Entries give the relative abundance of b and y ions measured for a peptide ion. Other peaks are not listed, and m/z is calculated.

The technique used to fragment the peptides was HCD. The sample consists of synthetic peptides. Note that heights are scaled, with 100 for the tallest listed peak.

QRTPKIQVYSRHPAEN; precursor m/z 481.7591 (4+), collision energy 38
m/z=133.061, relInt=77.4, ann=y1
m/z=193.611, relInt=2.6, ann=b3^2+
m/z=242.154, relInt=11.8, ann=b6^3+
m/z=262.103, relInt=5.9, ann=y2
m/z=285.167, relInt=12.5, ann=b2
m/z=306.185, relInt=3.9, ann=b5^2+
m/z=333.140, relInt=2.7, ann=y3
m/z=362.727, relInt=24.7, ann=b6^2+
m/z=386.215, relInt=22.9, ann=b3
m/z=426.756, relInt=11.9, ann=b7^2+
m/z=430.193, relInt=11.4, ann=y4
m/z=453.261, relInt=31.8, ann=b11^3+
m/z=476.290, relInt=8.7, ann=b8^2+
m/z=483.267, relInt=10.4, ann=b4
m/z=498.948, relInt=100.0, ann=b12^3+
m/z=531.299, relInt=17.0, ann=b13^3+
m/z=554.978, relInt=18.3, ann=b14^3+
m/z=597.992, relInt=5.9, ann=b15^3+
m/z=611.362, relInt=58.4, ann=b5
m/z=679.389, relInt=73.6, ann=b11^2+
m/z=724.446, relInt=11.3, ann=b6
m/z=747.918, relInt=32.8, ann=b12^2+
m/z=810.385, relInt=3.4, ann=y7
m/z=973.449, relInt=3.0, ann=y8
m/z=1072.517, relInt=1.7, ann=y9

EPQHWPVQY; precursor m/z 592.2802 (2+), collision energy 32
m/z=182.081, relInt=100.0, ann=y1
m/z=310.140, relInt=38.8, ann=y2
m/z=355.161, relInt=3.1, ann=b3
m/z=388.180, relInt=5.5, ann=b6^2+
m/z=409.208, relInt=4.9, ann=y3
m/z=415.203, relInt=5.3, ann=y6^2+
m/z=437.714, relInt=5.9, ann=b7^2+
m/z=492.220, relInt=21.9, ann=b4
m/z=506.261, relInt=10.9, ann=y4
m/z=678.299, relInt=59.2, ann=b5
m/z=692.340, relInt=5.1, ann=y5
m/z=775.352, relInt=9.6, ann=b6
m/z=829.399, relInt=7.8, ann=y6
m/z=874.421, relInt=35.5, ann=b7
m/z=1002.479, relInt=9.7, ann=b8

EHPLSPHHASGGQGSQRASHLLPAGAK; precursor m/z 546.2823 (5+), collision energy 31
m/z=147.113, relInt=13.5, ann=y1
m/z=218.150, relInt=4.3, ann=y2
m/z=222.134, relInt=15.6, ann=y5^2+
m/z=267.109, relInt=100.0, ann=b2
m/z=275.171, relInt=9.3, ann=y3
m/z=346.208, relInt=8.8, ann=y4
m/z=443.261, relInt=94.0, ann=y5
m/z=468.228, relInt=2.7, ann=b8^2+
m/z=556.345, relInt=23.6, ann=y6
m/z=574.640, relInt=9.3, ann=y18^3+
m/z=644.005, relInt=27.8, ann=y20^3+
m/z=669.429, relInt=4.7, ann=y7
m/z=686.992, relInt=16.9, ann=b20^3+
m/z=689.691, relInt=34.1, ann=y21^3+
m/z=696.889, relInt=14.5, ann=y14^2+
m/z=722.042, relInt=25.4, ann=y22^3+
m/z=751.053, relInt=31.6, ann=y23^3+
m/z=788.747, relInt=28.7, ann=y24^3+
m/z=789.429, relInt=13.5, ann=y16^2+
m/z=798.389, relInt=4.1, ann=b7
m/z=817.940, relInt=12.2, ann=y17^2+
m/z=861.456, relInt=29.6, ann=y18^2+
m/z=965.504, relInt=15.6, ann=y20^2+

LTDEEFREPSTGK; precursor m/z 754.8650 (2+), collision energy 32
m/z=147.113, relInt=36.3, ann=y1
m/z=204.134, relInt=82.7, ann=y2
m/z=215.139, relInt=37.1, ann=b2
m/z=305.182, relInt=50.9, ann=y3
m/z=330.166, relInt=16.4, ann=b3
m/z=392.214, relInt=13.1, ann=y4
m/z=459.209, relInt=12.1, ann=b4
m/z=461.243, relInt=7.5, ann=y8^2+
m/z=489.267, relInt=84.3, ann=y5
m/z=510.735, relInt=3.8, ann=b8^2+
m/z=525.764, relInt=9.4, ann=y9^2+
m/z=559.262, relInt=1.7, ann=b9^2+
m/z=588.251, relInt=7.5, ann=b5
m/z=590.286, relInt=60.4, ann=y10^2+
m/z=618.309, relInt=10.4, ann=y6
m/z=647.799, relInt=48.1, ann=y11^2+
m/z=681.812, relInt=2.4, ann=b12^2+
m/z=698.323, relInt=100.0, ann=y12^2+
m/z=735.320, relInt=2.2, ann=b6
m/z=774.410, relInt=30.3, ann=y7
m/z=891.421, relInt=22.5, ann=b7
m/z=921.479, relInt=51.4, ann=y8
m/z=1020.463, relInt=53.7, ann=b8
m/z=1050.521, relInt=35.8, ann=y9
m/z=1117.516, relInt=6.9, ann=b9
m/z=1179.564, relInt=26.8, ann=y10
m/z=1204.548, relInt=20.0, ann=b10
m/z=1294.591, relInt=67.9, ann=y11
m/z=1305.596, relInt=17.2, ann=b11
m/z=1362.617, relInt=21.0, ann=b12
m/z=1395.639, relInt=24.2, ann=y12

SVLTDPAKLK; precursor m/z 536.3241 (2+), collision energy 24
m/z=147.113, relInt=6.5, ann=y1
m/z=187.108, relInt=54.6, ann=b2
m/z=260.197, relInt=4.5, ann=y2
m/z=300.192, relInt=22.7, ann=b3
m/z=336.208, relInt=0.7, ann=y6^2+
m/z=386.732, relInt=2.3, ann=y7^2+
m/z=388.292, relInt=1.4, ann=y3
m/z=401.239, relInt=8.1, ann=b4
m/z=443.274, relInt=100.0, ann=y8^2+
m/z=459.329, relInt=0.5, ann=y4
m/z=492.808, relInt=5.7, ann=y9^2+
m/z=516.266, relInt=11.6, ann=b5
m/z=556.382, relInt=47.9, ann=y5
m/z=671.409, relInt=22.9, ann=y6
m/z=684.356, relInt=0.8, ann=b7
m/z=772.456, relInt=63.9, ann=y7
m/z=812.451, relInt=2.6, ann=b8
m/z=885.540, relInt=72.8, ann=y8
m/z=925.535, relInt=8.1, ann=b9

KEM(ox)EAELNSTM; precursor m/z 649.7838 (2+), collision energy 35
m/z=150.058, relInt=100.0, ann=y1
m/z=251.106, relInt=86.6, ann=y2
m/z=258.145, relInt=6.0, ann=b2
m/z=303.134, relInt=7.1, ann=b5^2+
m/z=338.138, relInt=4.6, ann=y3
m/z=367.655, relInt=7.2, ann=b6^2+
m/z=405.180, relInt=12.3, ann=b3
m/z=524.734, relInt=11.6, ann=b9^2+
m/z=534.223, relInt=18.7, ann=b4
m/z=565.265, relInt=2.0, ann=y5
m/z=605.260, relInt=33.9, ann=b5
m/z=734.303, relInt=98.7, ann=b6
m/z=847.387, relInt=66.4, ann=b7
m/z=961.430, relInt=24.1, ann=b8
m/z=1048.462, relInt=7.6, ann=b9

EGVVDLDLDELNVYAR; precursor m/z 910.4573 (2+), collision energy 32
m/z=175.119, relInt=32.1, ann=y1
m/z=187.071, relInt=54.4, ann=b2
m/z=246.156, relInt=13.5, ann=y2
m/z=286.140, relInt=66.6, ann=b3
m/z=385.208, relInt=13.0, ann=b4
m/z=409.219, relInt=25.5, ann=y3
m/z=500.235, relInt=11.7, ann=b5
m/z=508.288, relInt=17.6, ann=y4
m/z=622.331, relInt=27.8, ann=y5
m/z=735.415, relInt=23.3, ann=y6
m/z=864.457, relInt=47.7, ann=y7
m/z=979.484, relInt=61.3, ann=y8
m/z=1092.568, relInt=49.2, ann=y9
m/z=1207.595, relInt=100.0, ann=y10
m/z=1320.679, relInt=40.4, ann=y11
m/z=1435.706, relInt=72.2, ann=y12
m/z=1534.775, relInt=22.9, ann=y13

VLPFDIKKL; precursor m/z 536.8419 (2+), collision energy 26
m/z=132.102, relInt=0.6, ann=y1
m/z=213.160, relInt=12.3, ann=b2
m/z=260.197, relInt=1.4, ann=y2
m/z=310.213, relInt=0.2, ann=b3
m/z=382.239, relInt=0.2, ann=y6^2+
m/z=388.292, relInt=0.9, ann=y3
m/z=430.766, relInt=100.0, ann=y7^2+
m/z=487.308, relInt=5.0, ann=y8^2+
m/z=501.376, relInt=1.0, ann=y4
m/z=616.403, relInt=2.9, ann=y5
m/z=685.392, relInt=0.3, ann=b6
m/z=763.471, relInt=2.7, ann=y6
m/z=860.524, relInt=35.9, ann=y7
m/z=941.582, relInt=0.1, ann=b8
m/z=973.608, relInt=0.4, ann=y8

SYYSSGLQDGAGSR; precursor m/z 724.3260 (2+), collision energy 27
m/z=175.119, relInt=17.3, ann=y1
m/z=251.103, relInt=96.3, ann=b2
m/z=319.172, relInt=23.2, ann=y3
m/z=414.166, relInt=29.5, ann=b3
m/z=447.231, relInt=34.2, ann=y5
m/z=501.198, relInt=14.6, ann=b4
m/z=562.258, relInt=36.9, ann=y6
m/z=599.278, relInt=46.4, ann=y12^2+
m/z=690.317, relInt=66.6, ann=y7
m/z=803.401, relInt=23.4, ann=y8
m/z=860.422, relInt=72.0, ann=y9
m/z=947.454, relInt=77.5, ann=y10
m/z=1034.486, relInt=100.0, ann=y11
m/z=1197.549, relInt=47.2, ann=y12

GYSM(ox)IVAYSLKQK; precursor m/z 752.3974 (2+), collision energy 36
m/z=147.113, relInt=11.9, ann=y1
m/z=221.092, relInt=30.8, ann=b2
m/z=275.171, relInt=28.1, ann=y2
m/z=308.124, relInt=39.6, ann=b3
m/z=383.727, relInt=1.2, ann=y6^2+
m/z=403.266, relInt=47.7, ann=y3
m/z=455.159, relInt=18.5, ann=b4
m/z=516.350, relInt=21.5, ann=y4
m/z=568.244, relInt=8.5, ann=b5
m/z=598.839, relInt=1.7, ann=y10^2+
m/z=642.355, relInt=2.5, ann=y11^2+
m/z=667.312, relInt=2.0, ann=b6
m/z=738.349, relInt=1.5, ann=b7
m/z=766.446, relInt=46.9, ann=y6
m/z=837.483, relInt=100.0, ann=y7
m/z=936.551, relInt=93.9, ann=y8
m/z=1049.635, relInt=37.9, ann=y9
m/z=1196.671, relInt=2.1, ann=y10
m/z=1283.703, relInt=2.0, ann=y11

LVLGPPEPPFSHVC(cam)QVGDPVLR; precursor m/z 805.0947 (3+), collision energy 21
m/z=175.119, relInt=3.1, ann=y1
m/z=213.160, relInt=64.9, ann=b2
m/z=326.244, relInt=23.3, ann=b3
m/z=383.265, relInt=38.2, ann=b4
m/z=480.318, relInt=5.6, ann=b5
m/z=484.324, relInt=31.7, ann=y4
m/z=640.332, relInt=1.6, ann=y11^2+
m/z=656.373, relInt=8.5, ann=y6
m/z=683.848, relInt=2.5, ann=y12^2+
m/z=685.877, relInt=6.6, ann=b13^2+
m/z=706.413, relInt=14.6, ann=b7
m/z=765.892, relInt=2.2, ann=b14^2+
m/z=805.909, relInt=30.7, ann=y14^2+
m/z=829.922, relInt=3.2, ann=b15^2+
m/z=854.435, relInt=77.8, ann=y15^2+
m/z=879.456, relInt=3.0, ann=b16^2+
m/z=883.500, relInt=2.7, ann=y8
m/z=918.957, relInt=4.5, ann=y16^2+
m/z=965.480, relInt=15.2, ann=b18^2+
m/z=967.483, relInt=50.7, ann=y17^2+
m/z=1016.009, relInt=100.0, ann=y18^2+
m/z=1043.530, relInt=4.2, ann=y9
m/z=1044.520, relInt=81.7, ann=y19^2+
m/z=1101.062, relInt=39.4, ann=y20^2+

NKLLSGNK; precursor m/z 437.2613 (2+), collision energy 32
m/z=147.113, relInt=26.7, ann=y1
m/z=243.145, relInt=29.4, ann=b2
m/z=261.156, relInt=11.9, ann=y2
m/z=318.177, relInt=12.0, ann=y3
m/z=356.229, relInt=26.5, ann=b3
m/z=380.240, relInt=20.8, ann=y7^2+
m/z=405.209, relInt=46.8, ann=y4
m/z=469.313, relInt=9.2, ann=b4
m/z=518.293, relInt=76.0, ann=y5
m/z=631.377, relInt=100.0, ann=y6
m/z=759.472, relInt=5.7, ann=y7